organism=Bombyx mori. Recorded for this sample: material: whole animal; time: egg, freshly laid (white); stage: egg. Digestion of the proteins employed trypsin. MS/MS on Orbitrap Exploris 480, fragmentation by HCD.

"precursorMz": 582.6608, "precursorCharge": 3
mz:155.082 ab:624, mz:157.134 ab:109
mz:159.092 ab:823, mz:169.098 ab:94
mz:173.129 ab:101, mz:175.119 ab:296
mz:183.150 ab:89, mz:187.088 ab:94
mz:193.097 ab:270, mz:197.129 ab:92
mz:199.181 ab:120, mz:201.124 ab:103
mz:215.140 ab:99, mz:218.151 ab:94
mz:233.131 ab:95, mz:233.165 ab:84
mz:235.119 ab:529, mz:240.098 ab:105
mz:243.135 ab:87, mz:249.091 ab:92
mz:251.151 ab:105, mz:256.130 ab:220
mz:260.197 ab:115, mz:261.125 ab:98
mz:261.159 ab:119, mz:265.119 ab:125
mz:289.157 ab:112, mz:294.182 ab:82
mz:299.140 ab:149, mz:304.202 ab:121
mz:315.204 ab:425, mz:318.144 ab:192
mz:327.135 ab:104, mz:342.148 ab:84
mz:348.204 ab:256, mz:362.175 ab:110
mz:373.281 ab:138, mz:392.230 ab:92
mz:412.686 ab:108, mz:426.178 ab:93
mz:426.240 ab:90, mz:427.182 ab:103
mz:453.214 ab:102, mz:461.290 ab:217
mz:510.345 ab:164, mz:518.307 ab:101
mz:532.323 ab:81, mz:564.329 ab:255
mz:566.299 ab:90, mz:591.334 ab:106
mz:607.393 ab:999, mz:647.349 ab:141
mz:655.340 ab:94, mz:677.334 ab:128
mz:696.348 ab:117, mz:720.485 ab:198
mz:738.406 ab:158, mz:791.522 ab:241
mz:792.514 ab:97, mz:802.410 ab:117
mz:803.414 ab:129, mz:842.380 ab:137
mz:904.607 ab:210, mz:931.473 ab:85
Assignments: b2 155.082, y2 260.197, y5^2 304.202, b3 318.144, internal-IPH 348.204, internal-LTM(+15.99) 362.175, y3 373.281, internal-IPHL 461.290, y4 510.345, y5 607.393, b6-H2O 677.334, y6 720.485, y7 791.522, b7 842.380, y8 904.607
Shortlist:
#1 GPYYLTM(+15.99)LAIPHLIK	very strong, 99%
Calculated monoisotopic mass: 1744.9586 Da
Explained intensity: 35%
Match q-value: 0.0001